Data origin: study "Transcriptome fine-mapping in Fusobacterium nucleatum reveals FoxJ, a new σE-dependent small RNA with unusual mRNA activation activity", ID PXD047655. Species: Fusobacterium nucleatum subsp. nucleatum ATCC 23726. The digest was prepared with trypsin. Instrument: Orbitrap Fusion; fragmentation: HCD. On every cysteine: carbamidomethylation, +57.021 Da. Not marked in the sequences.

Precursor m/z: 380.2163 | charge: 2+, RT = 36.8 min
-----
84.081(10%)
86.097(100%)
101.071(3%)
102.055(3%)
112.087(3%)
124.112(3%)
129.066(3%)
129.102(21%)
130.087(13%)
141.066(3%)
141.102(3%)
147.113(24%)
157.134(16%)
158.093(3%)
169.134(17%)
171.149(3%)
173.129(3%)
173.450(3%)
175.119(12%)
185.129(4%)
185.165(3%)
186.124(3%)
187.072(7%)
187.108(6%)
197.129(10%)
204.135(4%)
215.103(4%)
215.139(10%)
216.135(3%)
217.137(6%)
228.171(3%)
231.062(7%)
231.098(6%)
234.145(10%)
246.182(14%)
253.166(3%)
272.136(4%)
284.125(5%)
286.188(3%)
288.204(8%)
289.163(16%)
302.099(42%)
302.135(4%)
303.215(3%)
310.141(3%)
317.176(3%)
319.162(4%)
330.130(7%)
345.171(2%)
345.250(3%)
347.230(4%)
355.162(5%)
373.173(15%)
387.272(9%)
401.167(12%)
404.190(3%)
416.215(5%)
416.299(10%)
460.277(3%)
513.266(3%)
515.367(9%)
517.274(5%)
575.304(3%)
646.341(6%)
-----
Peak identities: {"y1 +K": 147.113, "y2 +V": 246.182, "y3 +V": 345.250, "y4 +D": 460.277, "y5 +D": 575.304, "y6 +A": 646.341, "b2 +IA": 185.129, "y1-H2O": 129.102, "y1-NH3": 130.087, "y2-H2O": 228.171, "a2": 157.134, "internal ADD": 302.099, "internal DDV": 330.130, "internal ADDV": 401.167, "imm(K-NH3)": 84.081, "imm(L/I)": 86.097}
Peptide: IADDVVK
Reliability: secure, 99%
Modifications: none | Error: +0.8 ppm | Protein match: Asp23/Gls24 family envelope stress response protein (HMPREF0397_1889, D5RFA4) | Protein positions: 18-24 | Taxon: Fusobacterium nucleatum